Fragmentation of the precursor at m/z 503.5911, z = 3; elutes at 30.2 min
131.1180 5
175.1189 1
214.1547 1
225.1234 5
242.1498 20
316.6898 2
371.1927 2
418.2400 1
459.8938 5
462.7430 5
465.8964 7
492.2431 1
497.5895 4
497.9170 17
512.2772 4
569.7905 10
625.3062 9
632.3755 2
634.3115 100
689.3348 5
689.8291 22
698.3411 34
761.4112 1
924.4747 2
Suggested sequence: IQEDVYETLKDR
P(correct): 0.99
Precursor mass error: -0.2 ppm | Explained intensity: 96% | Cleavages seen: 9 of 11 | Observed mass: 1507.751 Da | Residues whose order the peaks leave open: T8-L9, K10-D11
Matched peaks: 634.31 y10++, 698.34 y11++, 689.83 y11-NH3++, 242.15 b2, 497.92 p-NH3+++, 569.79 y9++, 625.31 y10-H2O++, 465.90 y11+++, 225.12 b2-NH3, 689.33 y11-H2O++, 462.74 y7++, 512.28 y8++, 497.59 p-H2O+++, 632.38 y5, 371.19 b3, 924.47 y7, 316.69 y5++, 175.12 y1, 761.41 y6, 214.15 a2, 418.24 y3

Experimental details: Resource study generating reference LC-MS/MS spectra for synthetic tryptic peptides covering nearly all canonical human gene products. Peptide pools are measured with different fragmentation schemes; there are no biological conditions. Experimental condition: run type: standard. Fragmentation method: HCD. Material: synthetic peptides.